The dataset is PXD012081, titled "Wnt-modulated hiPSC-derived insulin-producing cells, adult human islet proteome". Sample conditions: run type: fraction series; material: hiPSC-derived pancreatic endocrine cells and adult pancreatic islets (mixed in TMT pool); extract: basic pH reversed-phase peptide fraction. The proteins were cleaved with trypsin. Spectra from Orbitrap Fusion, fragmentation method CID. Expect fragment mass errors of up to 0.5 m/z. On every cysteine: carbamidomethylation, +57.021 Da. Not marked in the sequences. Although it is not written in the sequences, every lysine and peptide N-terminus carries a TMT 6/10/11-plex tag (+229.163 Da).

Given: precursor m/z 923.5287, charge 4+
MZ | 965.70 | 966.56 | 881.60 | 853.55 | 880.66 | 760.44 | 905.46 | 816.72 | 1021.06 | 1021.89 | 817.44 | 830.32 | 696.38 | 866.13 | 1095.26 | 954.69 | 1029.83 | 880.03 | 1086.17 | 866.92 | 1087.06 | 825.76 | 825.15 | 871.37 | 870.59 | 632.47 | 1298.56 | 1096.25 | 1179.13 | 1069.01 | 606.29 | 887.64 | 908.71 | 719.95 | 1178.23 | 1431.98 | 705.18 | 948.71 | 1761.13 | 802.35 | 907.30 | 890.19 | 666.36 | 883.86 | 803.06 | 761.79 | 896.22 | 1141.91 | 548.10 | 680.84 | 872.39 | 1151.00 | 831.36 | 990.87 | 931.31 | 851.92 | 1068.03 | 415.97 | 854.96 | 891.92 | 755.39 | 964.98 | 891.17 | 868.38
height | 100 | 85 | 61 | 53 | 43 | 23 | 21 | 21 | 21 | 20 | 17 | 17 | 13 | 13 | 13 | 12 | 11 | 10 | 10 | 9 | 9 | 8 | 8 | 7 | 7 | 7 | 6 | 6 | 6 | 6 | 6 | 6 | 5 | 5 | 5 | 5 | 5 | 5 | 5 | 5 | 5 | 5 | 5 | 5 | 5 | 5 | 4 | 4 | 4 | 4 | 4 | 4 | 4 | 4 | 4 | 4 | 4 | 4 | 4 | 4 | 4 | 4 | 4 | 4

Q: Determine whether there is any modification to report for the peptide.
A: No, nothing to report.

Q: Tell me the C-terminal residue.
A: K (lysine).

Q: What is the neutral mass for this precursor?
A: (m/z − 1.00728) × 4 = 3690.086 Da.

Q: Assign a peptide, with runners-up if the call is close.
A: NKEPPAPAQQLQPQPVAVQGPEPARVEK (0.99)

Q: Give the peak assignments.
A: 760.44 y4 | 719.95 y11++ | 755.39 y12++ | 853.55 y14++ | 965.70 y16++ | 1298.56 y22++ | 866.13 y22+++ | 954.69 y25+++ | 830.32 b3 | 1095.26 b6 | 632.47 b8++ | 696.38 b9++ | 816.72 b11++ | 880.66 b12++ | 1021.06 y17-H2O++ | 802.35 a3 | 1029.83 y17++ or b25+++ | 1096.25 b6 iso1

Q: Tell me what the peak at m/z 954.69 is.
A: The ion y25+++ gives the peak at m/z 954.69; it corresponds to the last 25 residues (PPAPAQQLQPQPVAVQGPEPARVEK), charge 3+.

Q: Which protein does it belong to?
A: Putative divalent cation/proton antiporter TMEM165 (TMEM165, Q9HC07), residues 43 to 70.